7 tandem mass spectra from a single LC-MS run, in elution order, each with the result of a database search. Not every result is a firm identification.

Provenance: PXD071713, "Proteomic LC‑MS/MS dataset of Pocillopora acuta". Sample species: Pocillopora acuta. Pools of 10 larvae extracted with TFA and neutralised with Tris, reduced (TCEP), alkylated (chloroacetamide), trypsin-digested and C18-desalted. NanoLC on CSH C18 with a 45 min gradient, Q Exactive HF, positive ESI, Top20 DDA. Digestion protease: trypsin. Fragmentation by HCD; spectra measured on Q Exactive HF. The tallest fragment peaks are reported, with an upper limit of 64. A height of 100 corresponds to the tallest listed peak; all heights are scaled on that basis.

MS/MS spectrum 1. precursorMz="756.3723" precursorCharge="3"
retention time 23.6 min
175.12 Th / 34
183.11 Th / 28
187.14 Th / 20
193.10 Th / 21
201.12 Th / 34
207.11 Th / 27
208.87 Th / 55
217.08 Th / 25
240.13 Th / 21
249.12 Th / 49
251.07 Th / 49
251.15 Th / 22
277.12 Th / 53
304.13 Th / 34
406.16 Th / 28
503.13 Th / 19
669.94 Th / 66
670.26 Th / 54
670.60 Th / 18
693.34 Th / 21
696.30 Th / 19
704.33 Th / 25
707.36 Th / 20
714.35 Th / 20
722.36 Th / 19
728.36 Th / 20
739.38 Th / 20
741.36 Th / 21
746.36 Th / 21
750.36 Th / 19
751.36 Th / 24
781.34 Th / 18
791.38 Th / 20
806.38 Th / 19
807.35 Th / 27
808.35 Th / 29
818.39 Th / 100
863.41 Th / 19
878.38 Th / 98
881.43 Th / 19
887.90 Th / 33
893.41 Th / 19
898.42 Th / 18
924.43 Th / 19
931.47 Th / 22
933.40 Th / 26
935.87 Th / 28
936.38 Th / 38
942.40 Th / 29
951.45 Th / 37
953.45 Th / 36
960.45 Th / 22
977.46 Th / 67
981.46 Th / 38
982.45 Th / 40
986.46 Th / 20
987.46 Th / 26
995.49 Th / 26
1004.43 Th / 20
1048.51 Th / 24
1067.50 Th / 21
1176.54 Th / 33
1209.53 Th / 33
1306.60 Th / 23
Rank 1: FEEVQAQKDTLVAEC[+57.0215]AHYK as its M+1 isotope, 0.90
Order not fixed by the main ion series: F1-E2, Q5-A6, Q7-K8, D9-T10, E14-K19
Assigned peaks:
249.12: a2+
277.12: b2+
406.16: b3+
704.33: b6+
750.36: precursor-NH3+++
807.35: y6+
878.38: y7+
881.43: y15++
977.46: y8+
995.49: y17++
1176.54: b10+
1306.60: y11+

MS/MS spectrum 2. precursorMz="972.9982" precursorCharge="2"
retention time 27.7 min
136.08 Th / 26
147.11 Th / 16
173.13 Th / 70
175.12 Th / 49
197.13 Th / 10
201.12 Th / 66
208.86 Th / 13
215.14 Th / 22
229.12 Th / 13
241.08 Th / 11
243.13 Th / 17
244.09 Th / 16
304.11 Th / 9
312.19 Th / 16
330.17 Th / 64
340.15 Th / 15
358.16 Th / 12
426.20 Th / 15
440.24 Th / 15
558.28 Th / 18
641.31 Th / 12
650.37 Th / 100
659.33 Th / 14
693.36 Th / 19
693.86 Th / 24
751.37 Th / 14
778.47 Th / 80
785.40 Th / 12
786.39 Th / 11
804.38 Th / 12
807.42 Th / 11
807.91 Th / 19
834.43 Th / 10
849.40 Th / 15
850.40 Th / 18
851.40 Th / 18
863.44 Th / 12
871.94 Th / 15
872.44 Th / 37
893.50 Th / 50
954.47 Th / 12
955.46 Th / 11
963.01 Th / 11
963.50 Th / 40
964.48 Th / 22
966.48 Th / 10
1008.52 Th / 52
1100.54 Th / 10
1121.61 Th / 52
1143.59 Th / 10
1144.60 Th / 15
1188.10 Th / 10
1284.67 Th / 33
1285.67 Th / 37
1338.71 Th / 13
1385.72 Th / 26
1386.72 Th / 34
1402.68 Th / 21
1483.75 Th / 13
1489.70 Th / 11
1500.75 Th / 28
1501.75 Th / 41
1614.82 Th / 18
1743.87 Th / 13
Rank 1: TVELDTYLDDKPIQHR as its M+2 isotope, 0.99
Order not fixed by the main ion series: T1-V2, P12-I13, Q14-H15
Assigned peaks:
136.08: immonium Y
173.13: a2+
175.12: y1+
201.12: b2+
215.14: int. EL-CO
229.12: int. VE
243.13: int. EL
330.17: b3+
340.15: int. ELD-H2O
358.16: int. ELD
440.24: y3+
558.28: b5+
650.37: y5+
659.33: b6+
693.36: y11++
693.86: y11++ 13C
778.47: y6+
804.38: b7-H2O+
807.42: y13++
807.91: y13++ 13C
871.94: y14++
872.44: y14++ 13C
893.50: y7+
1008.52: y8+
1121.61: y9+
1284.67: y10+
1285.67: y10+ 13C
1385.72: y11+
1386.72: y11+ 13C
1500.75: y12+
1501.75: y12+ 13C

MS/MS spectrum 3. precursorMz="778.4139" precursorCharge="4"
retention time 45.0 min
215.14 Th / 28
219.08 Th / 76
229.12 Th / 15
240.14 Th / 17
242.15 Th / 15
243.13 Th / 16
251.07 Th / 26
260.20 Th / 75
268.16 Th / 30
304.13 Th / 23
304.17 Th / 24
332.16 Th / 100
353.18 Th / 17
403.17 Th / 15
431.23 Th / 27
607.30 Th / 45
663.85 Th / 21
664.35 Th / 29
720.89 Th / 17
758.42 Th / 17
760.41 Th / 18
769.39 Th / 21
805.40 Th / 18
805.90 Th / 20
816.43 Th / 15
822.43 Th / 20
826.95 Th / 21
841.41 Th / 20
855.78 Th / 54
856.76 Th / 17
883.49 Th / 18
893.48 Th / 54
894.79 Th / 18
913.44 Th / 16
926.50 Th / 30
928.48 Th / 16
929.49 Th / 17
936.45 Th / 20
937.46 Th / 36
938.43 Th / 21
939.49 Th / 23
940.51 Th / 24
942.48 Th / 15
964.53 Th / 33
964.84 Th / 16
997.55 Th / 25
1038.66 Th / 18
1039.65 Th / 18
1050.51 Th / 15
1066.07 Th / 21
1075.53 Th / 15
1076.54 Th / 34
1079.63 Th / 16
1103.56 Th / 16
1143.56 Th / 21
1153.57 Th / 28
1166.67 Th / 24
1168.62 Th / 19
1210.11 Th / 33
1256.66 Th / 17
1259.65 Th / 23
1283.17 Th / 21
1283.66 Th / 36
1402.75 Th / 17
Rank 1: M[+15.9949]ALVITEGFHDLLHIGNQTRPNIFDLK as its M+2 isotope, 0.90
Order not fixed by the main ion series: M1-A2, T6-F9, D11-L12, G16-N17, Q18-D25, L26-K27
Assigned peaks:
219.08: b2+
260.20: y2+
268.16: b3-CH4SO+
304.17: a3+
332.16: b3+
431.23: b4+
758.42: y13++
826.95: y14++
855.78: y22+++
883.49: y15++
893.48: y23+++
926.50: y24+++
939.49: b17++
997.55: y17++
1066.07: y18++
1283.17: y22++
1283.66: y22++ 13C
1402.75: y12+

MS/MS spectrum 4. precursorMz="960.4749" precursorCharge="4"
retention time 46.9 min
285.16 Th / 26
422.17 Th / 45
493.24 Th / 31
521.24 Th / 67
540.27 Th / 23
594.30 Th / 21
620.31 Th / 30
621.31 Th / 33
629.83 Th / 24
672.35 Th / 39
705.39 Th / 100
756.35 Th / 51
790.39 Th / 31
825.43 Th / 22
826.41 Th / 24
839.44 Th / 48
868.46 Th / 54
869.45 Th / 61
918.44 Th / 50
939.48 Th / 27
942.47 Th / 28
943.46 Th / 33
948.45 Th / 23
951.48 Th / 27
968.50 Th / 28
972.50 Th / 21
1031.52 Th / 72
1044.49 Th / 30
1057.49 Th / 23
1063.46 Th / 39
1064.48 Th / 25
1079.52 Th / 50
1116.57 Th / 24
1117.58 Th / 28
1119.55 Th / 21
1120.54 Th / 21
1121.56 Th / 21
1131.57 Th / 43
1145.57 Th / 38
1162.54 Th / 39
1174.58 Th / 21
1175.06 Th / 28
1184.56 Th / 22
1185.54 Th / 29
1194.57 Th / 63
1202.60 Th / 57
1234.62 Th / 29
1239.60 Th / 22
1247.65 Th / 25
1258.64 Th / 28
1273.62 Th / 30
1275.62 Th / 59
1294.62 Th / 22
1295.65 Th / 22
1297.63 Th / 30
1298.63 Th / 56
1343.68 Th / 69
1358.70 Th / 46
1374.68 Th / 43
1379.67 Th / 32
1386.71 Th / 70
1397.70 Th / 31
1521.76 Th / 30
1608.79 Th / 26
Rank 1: DRNQYLQLNLGAPTTIGMIETQGQYYYPNFVTK as its M+2 isotope, 0.55; or DRNQYLQLNLGAPTTIGMIETQ[+0.9840]GQYYYPNFVTK as its M+1 isotope, 0.30
The 1 Da shift has two readings: isotope or deamidation.
Assigned peaks for the first candidate:
285.16: int. NLG
621.31: b10-NH3++
629.83: b10++
705.39: y6+
790.39: b6+
868.46: y7+
918.44: b7+
1031.52: b8+
1117.58: a9+
1145.57: b9+
1194.57: y9+
1258.64: b10+
1298.63: b11-NH3+
1379.67: y11+
1386.71: b12+
1608.79: y13+

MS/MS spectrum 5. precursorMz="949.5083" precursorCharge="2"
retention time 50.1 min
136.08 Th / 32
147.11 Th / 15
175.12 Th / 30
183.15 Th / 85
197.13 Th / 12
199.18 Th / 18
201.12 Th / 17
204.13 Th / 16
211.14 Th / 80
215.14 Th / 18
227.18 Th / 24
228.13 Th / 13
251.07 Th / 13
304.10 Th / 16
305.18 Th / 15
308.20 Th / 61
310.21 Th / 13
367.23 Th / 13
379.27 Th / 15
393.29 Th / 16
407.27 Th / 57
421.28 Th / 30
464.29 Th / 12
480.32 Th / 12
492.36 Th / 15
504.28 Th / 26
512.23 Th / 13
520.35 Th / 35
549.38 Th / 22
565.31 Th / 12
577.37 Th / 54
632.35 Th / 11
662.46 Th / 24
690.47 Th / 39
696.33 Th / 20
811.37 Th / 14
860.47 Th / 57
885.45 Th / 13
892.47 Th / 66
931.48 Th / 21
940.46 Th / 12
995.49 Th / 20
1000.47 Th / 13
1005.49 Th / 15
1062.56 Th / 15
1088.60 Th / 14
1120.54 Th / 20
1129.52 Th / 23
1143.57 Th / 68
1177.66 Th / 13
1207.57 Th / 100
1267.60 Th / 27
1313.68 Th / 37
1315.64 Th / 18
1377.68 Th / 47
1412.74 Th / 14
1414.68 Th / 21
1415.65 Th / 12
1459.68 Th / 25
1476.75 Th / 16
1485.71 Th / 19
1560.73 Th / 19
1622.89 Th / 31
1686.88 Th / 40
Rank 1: LPPLVGLPDALDMM[+15.9949]LTGK as its M+1 isotope, 0.85; or LPPLVGLPDALDM[+15.9949]MLTGK as its M+1 isotope, 0.15
Positional isomers that this scan does not fully resolve.
Order not fixed by the main ion series: P8-D9, A10-L11, D12-M13, M14-L15
Assigned peaks for the first candidate:
147.11: y1+
183.15: a2+
197.13: int. LT-H2O
204.13: y2+
211.14: b2+
215.14: int. LT
305.18: y3+
308.20: b3+
310.21: int. PLV
367.23: int. PLVG
393.29: a4+
407.27: int. PPLV
421.28: b4+
464.29: int. PPLVG
480.32: int. PLVGL
492.36: a5+
512.23: int. PDALD
520.35: b5+
549.38: a6+
565.31: y5+
577.37: b6+
811.37: y7+
860.47: y17-CH4SO++
892.47: y17++
995.49: y9+
1143.57: y11-CH4SO+
1207.57: y11+
1313.68: y13-CH4SO+
1377.68: y13+
1412.74: y14-CH4SO+
1476.75: y14+
1622.89: y16-CH4SO+
1686.88: y16+

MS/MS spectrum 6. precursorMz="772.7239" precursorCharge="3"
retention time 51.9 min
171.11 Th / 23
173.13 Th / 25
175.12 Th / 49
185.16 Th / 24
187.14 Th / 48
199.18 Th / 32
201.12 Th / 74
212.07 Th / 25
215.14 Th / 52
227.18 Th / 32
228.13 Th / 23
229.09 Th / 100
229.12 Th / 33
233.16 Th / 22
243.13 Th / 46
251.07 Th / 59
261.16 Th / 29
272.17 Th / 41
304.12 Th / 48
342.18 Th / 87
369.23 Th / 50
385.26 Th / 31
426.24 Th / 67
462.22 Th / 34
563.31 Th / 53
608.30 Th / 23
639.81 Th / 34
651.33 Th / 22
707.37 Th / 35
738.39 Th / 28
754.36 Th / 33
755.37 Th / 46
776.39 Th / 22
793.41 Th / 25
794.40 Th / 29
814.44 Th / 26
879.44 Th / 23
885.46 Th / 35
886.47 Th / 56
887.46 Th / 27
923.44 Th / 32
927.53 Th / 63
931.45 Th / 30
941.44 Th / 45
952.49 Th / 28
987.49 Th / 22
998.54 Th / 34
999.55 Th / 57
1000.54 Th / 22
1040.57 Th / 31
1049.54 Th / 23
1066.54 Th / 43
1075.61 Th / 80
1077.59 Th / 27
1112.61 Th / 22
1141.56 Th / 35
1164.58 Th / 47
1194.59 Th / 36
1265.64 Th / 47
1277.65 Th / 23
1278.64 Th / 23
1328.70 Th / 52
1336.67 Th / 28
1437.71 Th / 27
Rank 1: NNLIEFFTAAQNEFIHGPPR as its M+1 isotope, 0.99
Order not fixed by the main ion series: I4-F7, E13-I15
Assigned peaks:
175.12: y1+
212.07: b2-NH3+
229.09: b2+
272.17: y2+
342.18: b3+
369.23: y3+
426.24: y4+
563.31: y5+
952.49: y8+
987.49: y17++
1066.54: y9+
1194.59: y10+
1265.64: y11+
1336.67: y12+
1437.71: y13+

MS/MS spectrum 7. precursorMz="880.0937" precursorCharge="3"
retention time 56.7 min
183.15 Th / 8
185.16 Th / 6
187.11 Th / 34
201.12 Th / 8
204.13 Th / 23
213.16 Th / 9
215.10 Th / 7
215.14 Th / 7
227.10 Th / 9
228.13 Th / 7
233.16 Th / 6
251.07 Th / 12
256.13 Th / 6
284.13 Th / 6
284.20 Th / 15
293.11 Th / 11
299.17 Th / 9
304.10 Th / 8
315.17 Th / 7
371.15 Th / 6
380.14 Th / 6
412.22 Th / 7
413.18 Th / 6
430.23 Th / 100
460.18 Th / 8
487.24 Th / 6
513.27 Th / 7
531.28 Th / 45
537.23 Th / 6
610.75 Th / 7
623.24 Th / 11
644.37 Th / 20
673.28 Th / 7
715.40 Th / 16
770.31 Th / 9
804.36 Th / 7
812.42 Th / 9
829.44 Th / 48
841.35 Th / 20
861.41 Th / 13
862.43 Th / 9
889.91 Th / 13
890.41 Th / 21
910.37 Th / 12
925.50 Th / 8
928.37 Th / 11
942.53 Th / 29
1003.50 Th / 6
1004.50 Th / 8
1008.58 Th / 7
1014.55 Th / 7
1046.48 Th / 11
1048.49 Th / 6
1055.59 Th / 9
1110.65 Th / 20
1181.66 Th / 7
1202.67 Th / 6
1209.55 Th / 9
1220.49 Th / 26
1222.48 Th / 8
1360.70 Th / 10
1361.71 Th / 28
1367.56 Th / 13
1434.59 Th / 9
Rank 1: DVPASGM[+15.9949]YFASYEFLLNALTPEGK as its M+2 isotope, 0.85
Order not fixed by the main ion series: D1-V2, P3-E13, P21-E22, G23-K24
Assigned peaks:
187.11: a2+
204.13: y2+
215.10: b2+
215.14: int. LT
227.10: int. PE
228.13: int. LN
256.13: int. PAS
284.13: int. PEG
293.11: int. YE
299.17: int. LNA
315.17: y3-H2O+
380.14: int. SYE
412.22: y4-H2O+
430.23: y4+
460.18: int. PASGM[+15.9949]
513.27: y5-H2O+
531.28: y5+
623.24: int. PASGM[+15.9949]Y
644.37: y6+
715.40: y7+
812.42: y8-NH3+
829.44: y8+
925.50: y9-NH3+
942.53: y9+
1055.59: y10+
1202.67: y11+
1434.59: b13+